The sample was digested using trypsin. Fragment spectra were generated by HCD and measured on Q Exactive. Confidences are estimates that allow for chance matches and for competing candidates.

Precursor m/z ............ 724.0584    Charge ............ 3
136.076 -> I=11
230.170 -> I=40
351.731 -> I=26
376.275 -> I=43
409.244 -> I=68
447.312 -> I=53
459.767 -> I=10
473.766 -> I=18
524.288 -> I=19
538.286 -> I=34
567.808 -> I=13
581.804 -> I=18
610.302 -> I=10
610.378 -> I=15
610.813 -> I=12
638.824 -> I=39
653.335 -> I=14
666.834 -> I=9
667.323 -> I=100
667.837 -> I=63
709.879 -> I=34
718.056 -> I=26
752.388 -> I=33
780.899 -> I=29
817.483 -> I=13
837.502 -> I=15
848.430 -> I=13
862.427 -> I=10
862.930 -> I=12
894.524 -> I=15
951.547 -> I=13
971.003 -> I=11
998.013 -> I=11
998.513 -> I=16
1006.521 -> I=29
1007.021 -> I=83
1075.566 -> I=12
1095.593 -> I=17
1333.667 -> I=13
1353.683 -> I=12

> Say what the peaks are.
y1 +K(+229.16) = 376.275 | y2 +A = 447.312 | y3 +Y = 610.378 | y6 +LGG = 837.502 | y7 +G = 894.524 | y8 +G = 951.547 | y10 +SG = 1095.593 | y12 +EE = 1353.683 | b2^2 +(+229.16)-K(+229.16)D = 351.731 | b3 +D = 817.483 | b3^2 = 409.244 | b4^2 +E = 473.766 | b5 +E = 1075.566 | b5^2 = 538.286 | b6^2 +S = 581.804 | b8^2 +GG = 638.824 | b9 +G = 1333.667 | b11^2 +LG = 752.388 | b12^2 +G = 780.899 | b13^2 +Y = 862.427 | p-H2O^3 = 718.056 | imm Y = 136.076 | whole tag = 230.170 | b13^2+i = 862.930

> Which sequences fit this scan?
(+229.16)-K(+229.16)DDEESGGGLGGYAK(+229.16)
How sure: 99%
Next best: -